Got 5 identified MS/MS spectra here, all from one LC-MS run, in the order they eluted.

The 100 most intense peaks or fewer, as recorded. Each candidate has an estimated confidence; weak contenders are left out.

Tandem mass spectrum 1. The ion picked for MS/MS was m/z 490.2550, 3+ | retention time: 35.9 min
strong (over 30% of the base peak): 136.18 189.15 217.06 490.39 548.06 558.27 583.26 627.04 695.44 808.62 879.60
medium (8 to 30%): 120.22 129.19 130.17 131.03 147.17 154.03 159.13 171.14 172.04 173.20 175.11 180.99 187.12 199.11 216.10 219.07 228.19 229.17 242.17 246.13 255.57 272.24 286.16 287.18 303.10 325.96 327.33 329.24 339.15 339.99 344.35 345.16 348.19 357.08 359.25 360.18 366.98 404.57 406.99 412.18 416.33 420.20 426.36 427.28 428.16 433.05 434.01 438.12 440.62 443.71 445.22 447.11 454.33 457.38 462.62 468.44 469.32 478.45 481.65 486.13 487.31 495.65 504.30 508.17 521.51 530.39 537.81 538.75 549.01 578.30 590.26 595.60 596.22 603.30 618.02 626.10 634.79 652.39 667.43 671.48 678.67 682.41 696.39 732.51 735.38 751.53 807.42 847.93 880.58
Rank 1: SESASQALHAAIQR, probability 0.99
Intensity explained: 38%; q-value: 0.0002; Precursor neutral mass: 1467.743 Da
Interpreted peaks:
175.11 → y1
303.10 → y2
416.33 → y3
487.31 → y4
558.27 → y5
695.44 → y6
808.62 → y7
879.60 → y8
504.30 → y9(2+)
548.06 → y10(2+)
583.26 → y11(2+)
627.04 → y12(2+)
217.06 → b2
590.26 → b6
199.11 → b2-H2O
189.15 → a2
286.16 → b3-H2O or y2-NH3
696.39 → y6 M+1
880.58 → y8 M+1

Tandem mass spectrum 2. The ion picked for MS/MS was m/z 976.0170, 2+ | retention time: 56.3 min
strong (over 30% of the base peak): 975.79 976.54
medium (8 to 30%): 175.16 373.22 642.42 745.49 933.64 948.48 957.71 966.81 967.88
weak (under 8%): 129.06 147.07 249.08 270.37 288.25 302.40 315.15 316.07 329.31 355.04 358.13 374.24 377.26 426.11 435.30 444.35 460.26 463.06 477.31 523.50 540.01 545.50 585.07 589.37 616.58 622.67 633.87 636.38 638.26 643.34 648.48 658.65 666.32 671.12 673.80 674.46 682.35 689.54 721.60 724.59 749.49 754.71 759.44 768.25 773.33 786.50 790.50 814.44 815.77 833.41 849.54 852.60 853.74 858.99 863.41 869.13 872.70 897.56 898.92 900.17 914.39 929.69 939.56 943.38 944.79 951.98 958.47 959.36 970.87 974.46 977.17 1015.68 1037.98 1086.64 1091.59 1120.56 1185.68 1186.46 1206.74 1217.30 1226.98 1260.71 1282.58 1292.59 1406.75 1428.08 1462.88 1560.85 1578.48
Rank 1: (-17.03)-QHQFNKVELVSITAPEK, probability 0.99
Intensity explained: 17%; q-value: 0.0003; Protein's organism: Methylorubrum extorquens; Precursor neutral mass: 1950.019 Da
Interpreted peaks:
147.07 → y1
373.22 → y3
444.35 → y4
745.49 → y7
957.71 → y9
1086.64 → y10
1185.68 → y11
249.08 → b2
377.26 → b3
638.26 → b5
1206.74 → b10
1406.75 → b12
129.06 → y1-H2O
939.56 → y9-H2O
1560.85 → b14-H2O
966.81 → precursor-H2O(2+)
374.24 → y3 M+1

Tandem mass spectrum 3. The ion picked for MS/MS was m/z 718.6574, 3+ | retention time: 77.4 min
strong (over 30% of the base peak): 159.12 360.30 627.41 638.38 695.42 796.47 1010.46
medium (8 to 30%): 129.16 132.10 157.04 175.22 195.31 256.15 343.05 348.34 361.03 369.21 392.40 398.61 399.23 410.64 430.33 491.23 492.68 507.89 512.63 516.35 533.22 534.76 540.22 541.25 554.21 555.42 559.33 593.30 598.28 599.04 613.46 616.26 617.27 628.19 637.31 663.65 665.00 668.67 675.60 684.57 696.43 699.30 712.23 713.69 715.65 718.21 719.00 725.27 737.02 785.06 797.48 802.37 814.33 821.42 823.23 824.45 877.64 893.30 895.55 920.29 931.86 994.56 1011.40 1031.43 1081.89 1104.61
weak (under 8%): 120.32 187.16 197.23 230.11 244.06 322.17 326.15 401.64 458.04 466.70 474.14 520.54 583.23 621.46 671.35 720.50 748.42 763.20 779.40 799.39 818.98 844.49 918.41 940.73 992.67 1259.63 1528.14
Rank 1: GDDKEAWDNIDVTGFMGQR, probability 0.99
Intensity explained: 42%; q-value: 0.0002; Protein's organism: Methylorubrum extorquens; Precursor neutral mass: 2152.950 Da
Interpreted peaks:
175.22 → y1
360.30 → y3
491.23 → y4
638.38 → y5
695.42 → y6
348.34 → y6(2+)
796.47 → y7
895.55 → y8
1010.46 → y9
616.26 → b6
802.37 → b7
401.64 → b7(2+)
1031.43 → b9
516.35 → b9(2+)
1259.63 → b11
779.40 → y7-NH3
598.28 → b6-H2O
120.32 → F immonium
159.12 → W immonium
617.27 → b6 M+1
696.43 → y6 M+1
797.48 → y7 M+1
1011.40 → y9 M+1

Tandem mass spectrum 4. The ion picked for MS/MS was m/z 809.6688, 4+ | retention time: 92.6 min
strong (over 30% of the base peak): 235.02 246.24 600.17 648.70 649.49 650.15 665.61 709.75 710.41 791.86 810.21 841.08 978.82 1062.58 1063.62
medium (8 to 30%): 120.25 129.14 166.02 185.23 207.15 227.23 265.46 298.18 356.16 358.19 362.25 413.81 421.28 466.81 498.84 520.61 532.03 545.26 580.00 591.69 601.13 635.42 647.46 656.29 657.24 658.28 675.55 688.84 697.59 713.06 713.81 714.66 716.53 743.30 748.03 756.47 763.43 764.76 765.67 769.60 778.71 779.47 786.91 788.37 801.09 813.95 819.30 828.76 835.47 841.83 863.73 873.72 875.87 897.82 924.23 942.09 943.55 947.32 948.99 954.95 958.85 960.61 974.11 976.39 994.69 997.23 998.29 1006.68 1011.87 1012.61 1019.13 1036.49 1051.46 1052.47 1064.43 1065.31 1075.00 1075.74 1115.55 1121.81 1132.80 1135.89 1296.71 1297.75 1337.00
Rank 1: MPEAIDGMNKLELLVVADPHPTTFAALDAR, probability 0.99
Intensity explained: 22%; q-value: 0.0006; Precursor neutral mass: 3234.646 Da
Interpreted peaks:
246.24 → y2
545.26 → y5
763.43 → y7
1062.58 → y10
532.03 → y10(2+)
1296.71 → y12
841.08 → y16(2+)
358.19 → b3
665.61 → b12(2+)
778.71 → b14(2+)
791.86 → y15(2+) or b22(3+)
120.25 → F immonium
1063.62 → y10 M+1
1297.75 → y12 M+1

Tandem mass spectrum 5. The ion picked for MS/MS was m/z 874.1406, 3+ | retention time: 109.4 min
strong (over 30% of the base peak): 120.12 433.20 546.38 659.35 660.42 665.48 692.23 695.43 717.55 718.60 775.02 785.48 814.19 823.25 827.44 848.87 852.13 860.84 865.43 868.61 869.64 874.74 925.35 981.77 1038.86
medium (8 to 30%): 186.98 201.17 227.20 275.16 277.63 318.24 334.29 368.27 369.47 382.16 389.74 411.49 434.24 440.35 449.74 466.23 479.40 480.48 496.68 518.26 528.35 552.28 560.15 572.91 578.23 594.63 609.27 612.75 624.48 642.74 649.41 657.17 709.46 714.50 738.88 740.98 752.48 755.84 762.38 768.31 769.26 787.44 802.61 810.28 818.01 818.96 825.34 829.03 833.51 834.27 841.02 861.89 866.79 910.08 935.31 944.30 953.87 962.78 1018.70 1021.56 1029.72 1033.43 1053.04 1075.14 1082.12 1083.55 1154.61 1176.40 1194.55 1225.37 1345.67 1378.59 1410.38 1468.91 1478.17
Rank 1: IGFEVLIETALGMANVEAIATSSKR, probability 0.99
Intensity explained: 16%; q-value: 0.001; Protein's organism: Methylorubrum extorquens; Precursor neutral mass: 2619.400 Da
Interpreted peaks:
578.23 → y5
649.41 → y6
762.38 → y7
833.51 → y8
810.28 → y16(2+)
860.84 → y17(2+)
925.35 → y18(2+)
981.77 → y19(2+)
318.24 → b3
546.38 → b5
659.35 → b6
714.50 → b14-H2O(2+)
120.12 → F immonium

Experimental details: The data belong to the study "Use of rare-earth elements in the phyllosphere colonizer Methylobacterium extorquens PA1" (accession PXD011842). The sample under study is from Methylorubrum extorquens PA1. Sample details: strain: PA1; material: bacterial cells. Proteins were cut into peptides with trypsin. Fragmentation by HCD; spectra measured on Orbitrap Fusion. Fragment m/z values are accurate only to about 0.5.